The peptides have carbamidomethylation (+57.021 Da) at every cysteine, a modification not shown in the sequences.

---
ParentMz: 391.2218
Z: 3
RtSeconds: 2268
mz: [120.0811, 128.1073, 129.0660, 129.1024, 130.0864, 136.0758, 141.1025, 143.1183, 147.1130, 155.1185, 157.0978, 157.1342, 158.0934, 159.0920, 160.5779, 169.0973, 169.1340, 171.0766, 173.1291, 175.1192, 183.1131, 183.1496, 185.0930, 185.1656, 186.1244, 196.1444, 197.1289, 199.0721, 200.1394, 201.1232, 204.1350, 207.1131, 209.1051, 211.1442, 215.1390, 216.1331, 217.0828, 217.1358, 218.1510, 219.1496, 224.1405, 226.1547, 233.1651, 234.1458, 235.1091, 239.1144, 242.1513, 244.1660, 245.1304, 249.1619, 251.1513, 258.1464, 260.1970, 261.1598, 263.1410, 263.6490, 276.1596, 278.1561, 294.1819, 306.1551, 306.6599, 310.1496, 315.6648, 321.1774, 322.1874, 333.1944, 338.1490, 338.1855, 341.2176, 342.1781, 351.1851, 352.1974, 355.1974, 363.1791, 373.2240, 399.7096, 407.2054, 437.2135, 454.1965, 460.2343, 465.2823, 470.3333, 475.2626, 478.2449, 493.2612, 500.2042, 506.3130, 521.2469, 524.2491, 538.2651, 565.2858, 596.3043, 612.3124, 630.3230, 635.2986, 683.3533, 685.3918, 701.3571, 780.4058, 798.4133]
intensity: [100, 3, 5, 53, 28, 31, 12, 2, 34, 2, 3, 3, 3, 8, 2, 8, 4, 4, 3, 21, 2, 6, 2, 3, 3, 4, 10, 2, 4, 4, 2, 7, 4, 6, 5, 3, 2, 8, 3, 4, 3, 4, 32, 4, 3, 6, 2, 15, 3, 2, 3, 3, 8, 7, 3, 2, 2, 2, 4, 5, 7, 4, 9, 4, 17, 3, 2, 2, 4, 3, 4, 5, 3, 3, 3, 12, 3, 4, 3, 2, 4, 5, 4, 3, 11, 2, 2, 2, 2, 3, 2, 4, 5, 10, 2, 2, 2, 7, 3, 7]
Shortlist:
1. IFLPAHTASSK: 0.99
Mods: none
Calculated mass: 1170.6397 Da
Error: +3.3 ppm
Matched intensity: 57%
Bond coverage: 8 of 10
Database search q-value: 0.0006
Source protein: HAMP domain protein (TDE_2115, Q73KV2)
Location: 195-205
Species: Treponema denticola
Residues the ladder does not order: I1-F2, T7-A8
Explained peaks:
| m/z | ion |
|---|---|
| 120.08 | immonium F |
| 129.10 | y1-18 |
| 130.09 | y1-17 |
| 141.10 | int PA-28 |
| 147.11 | y1 |
| 169.10 | int PA |
| 183.15 | int LP-28 |
| 209.11 | int AH |
| 211.14 | int LP |
| 216.13 | y2-18 |
| 233.17 | a2 |
| 234.15 | y2 |
| 239.11 | int HT |
| 261.16 | b2 |
| 306.16 | int PAH |
| 306.66 | y6-18^2 |
| 310.15 | int AHT |
| 315.66 | y6^2 |
| 321.18 | y3 |
| 342.18 | y7-18^2 |
| 351.19 | y7^2 |
| 399.71 | y8^2 |
| 407.21 | int PAHT |
| 478.24 | int PAHTA |
| 493.26 | y5 |
| 612.31 | y6-18 |
| 630.32 | y6 |
| 683.35 | y7-18 |
| 701.36 | y7 |
| 780.41 | y8-18 |
| 798.41 | y8 |

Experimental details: The specimen is from Treponema denticola ATCC 35405. Experimental condition: strain: ATCC 35405. Proteolysis: trypsin. Run on Q Exactive, fragmented with HCD.